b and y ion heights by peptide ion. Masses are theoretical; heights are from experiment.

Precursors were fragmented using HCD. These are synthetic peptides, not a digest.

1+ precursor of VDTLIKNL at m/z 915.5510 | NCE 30
316.15 (93) "b3"
374.24 (88) "y3"
429.23 (100) "b4"
487.32 (32) "y4"
542.32 (32) "b5"
784.46 (34) "b7"

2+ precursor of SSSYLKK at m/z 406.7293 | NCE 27
147.11 (18) "y1"
175.07 (39) "b2"
262.10 (2) "b3"
275.21 (19) "y2"
319.70 (15) "y5^2"
363.21 (33) "y6^2"
388.29 (17) "y3"
425.17 (3) "b4"
551.36 (28) "y4"
638.39 (100) "y5"
725.42 (30) "y6"

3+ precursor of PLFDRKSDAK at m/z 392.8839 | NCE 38
147.11 (100) "y1"
211.14 (19) "b2"
218.15 (92) "y2"
315.17 (3) "b5^2"
333.18 (3) "y3"
352.71 (4) "y6^2"
410.22 (4) "y7^2"
420.21 (11) "y4"
483.75 (11) "y8^2"
540.30 (10) "y9^2"
548.30 (7) "y5"
704.40 (5) "y6"
819.43 (13) "y7"
966.50 (12) "y8"

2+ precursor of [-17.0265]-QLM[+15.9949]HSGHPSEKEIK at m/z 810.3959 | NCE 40
147.11 (62) "y1"
260.20 (51) "y2"
372.16 (18) "b3"
389.24 (16) "y3"
509.22 (24) "b4"
517.33 (24) "y4"
596.25 (21) "b5"
646.38 (9) "y5"
653.27 (17) "b6"
698.34 (100) "y12^2"
790.33 (33) "b7"
830.46 (68) "y7"
1024.54 (14) "y9"
1111.57 (16) "y10"

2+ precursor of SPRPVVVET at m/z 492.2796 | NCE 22
120.07 (32) "y1"
249.11 (25) "y2"
318.70 (5) "b6^2"
341.19 (3) "b3"
348.18 (9) "y3"
368.23 (22) "b7^2"
432.75 (50) "b8^2"
537.31 (8) "b5"
636.38 (72) "b6"
643.37 (1) "y6"
735.45 (100) "b7"
864.49 (47) "b8"

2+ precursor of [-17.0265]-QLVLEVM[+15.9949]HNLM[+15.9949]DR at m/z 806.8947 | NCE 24
175.12 (56) "y1"
290.15 (13) "y2"
324.19 (48) "b3"
437.18 (18) "y3"
437.28 (67) "b4"
474.70 (9) "y7^2"
524.24 (42) "y8^2"
550.27 (24) "y4"
566.32 (85) "b5"
588.76 (69) "y9^2"
645.30 (100) "y10^2"
664.31 (72) "y5"
665.39 (38) "b6"
694.84 (28) "y11^2"
801.37 (93) "y6"
812.42 (10) "b7"
948.40 (81) "y7"
1047.47 (56) "y8"
1063.52 (14) "b9"
1323.64 (9) "b11"
1438.67 (24) "b12"

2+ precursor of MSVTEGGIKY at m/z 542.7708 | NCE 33
182.08 (48) "y1"
219.08 (58) "b2"
310.18 (70) "y2"
318.15 (6) "b3"
384.20 (2) "y7^2"
419.20 (6) "b4"
423.26 (7) "y3"
480.28 (7) "y4"
537.30 (43) "y5"
662.28 (2) "b7"
666.35 (33) "y6"
767.39 (100) "y7"
866.46 (53) "y8"
953.49 (83) "y9"

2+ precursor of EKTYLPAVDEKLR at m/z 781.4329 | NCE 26
175.12 (2) "y1"
258.14 (10) "b2"
359.19 (8) "b3"
416.30 (2) "y3"
464.27 (3) "y8^2"
520.81 (2) "y9^2"
522.26 (5) "b4"
545.34 (5) "y4"
635.34 (16) "b5"
652.86 (6) "y11^2"
660.37 (4) "y5"
716.91 (5) "y12^2"
759.44 (2) "y6"
830.47 (3) "y7"
927.53 (100) "y8"
1040.61 (14) "y9"
1203.67 (10) "y10"
1304.72 (13) "y11"

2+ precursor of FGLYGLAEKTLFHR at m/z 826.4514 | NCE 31
175.12 (46) "y1"
205.10 (21) "b2"
312.18 (21) "y2"
318.18 (44) "b3"
459.25 (23) "y3"
501.28 (10) "y8^2"
538.27 (13) "b5"
557.82 (10) "y9^2"
572.33 (13) "y4"
586.33 (41) "y10^2"
651.35 (5) "b6"
667.86 (79) "y11^2"
673.38 (36) "y5"
722.39 (3) "b7"
724.41 (26) "y12^2"
752.92 (23) "y13^2"
801.47 (44) "y6"
930.52 (56) "y7"
1001.55 (100) "y8"
1114.64 (28) "y9"
1171.66 (82) "y10"
1334.72 (23) "y11"
1477.78 (5) "b13"

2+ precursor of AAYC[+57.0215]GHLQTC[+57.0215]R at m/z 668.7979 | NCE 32
143.08 (10) "b2"
175.12 (17) "y1"
306.14 (17) "b3"
335.15 (11) "y2"
407.70 (22) "y6^2"
436.20 (37) "y3"
466.18 (3) "b4"
516.23 (68) "y8^2"
523.20 (4) "b5"
564.26 (51) "y4"
597.76 (100) "y9^2"
633.28 (29) "y10^2"
677.34 (66) "y5"
773.34 (15) "b7"
814.40 (36) "y6"
871.42 (87) "y7"
901.40 (6) "b8"
1002.45 (4) "b9"
1031.45 (58) "y8"
1194.51 (21) "y9"

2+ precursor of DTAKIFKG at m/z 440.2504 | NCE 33
204.13 (98) "y2"
217.08 (78) "b2"
296.69 (13) "y5^2"
332.21 (24) "y6^2"
351.20 (80) "y3"
382.74 (68) "y7^2"
402.73 (6) "b7^2"
416.21 (30) "b4"
464.29 (67) "y4"
529.30 (70) "b5"
592.38 (72) "y5"
663.42 (100) "y6"
676.37 (50) "b6"
764.47 (6) "y7"

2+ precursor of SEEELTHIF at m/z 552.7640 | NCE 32
166.09 (25) "y1"
217.08 (100) "b2"
279.17 (7) "y2"
315.68 (4) "y5^2"
346.12 (17) "b3"
413.68 (2) "b7^2"
416.23 (34) "y3"
470.22 (1) "b8^2"
475.17 (7) "b4"
517.28 (33) "y4"
588.25 (1) "b5"
630.36 (21) "y5"
689.30 (1) "b6"
759.40 (23) "y6"
826.36 (5) "b7"
888.45 (44) "y7"
939.44 (2) "b8"
1017.49 (1) "y8"